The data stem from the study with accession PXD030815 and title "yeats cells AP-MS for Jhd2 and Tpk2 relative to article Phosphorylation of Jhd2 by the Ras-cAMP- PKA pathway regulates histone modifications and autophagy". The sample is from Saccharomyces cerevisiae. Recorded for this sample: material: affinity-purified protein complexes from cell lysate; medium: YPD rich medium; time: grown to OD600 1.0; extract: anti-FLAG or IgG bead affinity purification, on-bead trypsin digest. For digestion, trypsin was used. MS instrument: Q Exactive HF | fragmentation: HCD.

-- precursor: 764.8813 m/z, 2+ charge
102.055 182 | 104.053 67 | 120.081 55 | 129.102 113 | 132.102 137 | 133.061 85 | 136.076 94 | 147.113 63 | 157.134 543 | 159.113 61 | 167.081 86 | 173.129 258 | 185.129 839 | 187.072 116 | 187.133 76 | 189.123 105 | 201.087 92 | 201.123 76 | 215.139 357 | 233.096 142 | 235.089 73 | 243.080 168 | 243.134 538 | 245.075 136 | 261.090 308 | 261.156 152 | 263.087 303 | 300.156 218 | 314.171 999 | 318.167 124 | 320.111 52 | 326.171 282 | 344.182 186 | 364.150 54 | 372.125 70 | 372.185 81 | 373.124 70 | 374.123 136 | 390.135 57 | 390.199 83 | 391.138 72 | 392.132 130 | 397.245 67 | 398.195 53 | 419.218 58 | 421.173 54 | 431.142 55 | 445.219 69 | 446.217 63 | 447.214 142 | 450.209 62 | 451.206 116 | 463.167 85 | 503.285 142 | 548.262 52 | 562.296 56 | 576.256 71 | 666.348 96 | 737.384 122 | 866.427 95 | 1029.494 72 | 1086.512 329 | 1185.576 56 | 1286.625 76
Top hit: LETVGYEAYLENK (confidence 0.99)
Mass error: +1.5 ppm; Matched intensity: 33%; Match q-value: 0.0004; Source protein: Phosphoribosylaminoimidazole carboxylase (ADE2, P21264); Taxon: Saccharomyces cerevisiae; Neutral mass: 1527.748 Da
Peaks accounted for: E immonium 102.06 | y1-18 129.10 | Y immonium 136.08 | y1 147.11 | a2 215.14 | b2 243.13 | y2 261.16 | b3-18 326.17 | b3 344.18 | int. YEA 364.15 | y3-18 372.19 | y3 390.20 | int. GYEA 421.17 | y4 503.29 | y5 666.35 | y6 737.38 | y7 866.43 | y8 1029.49 | y9 1086.51 | y10 1185.58 | y11 1286.63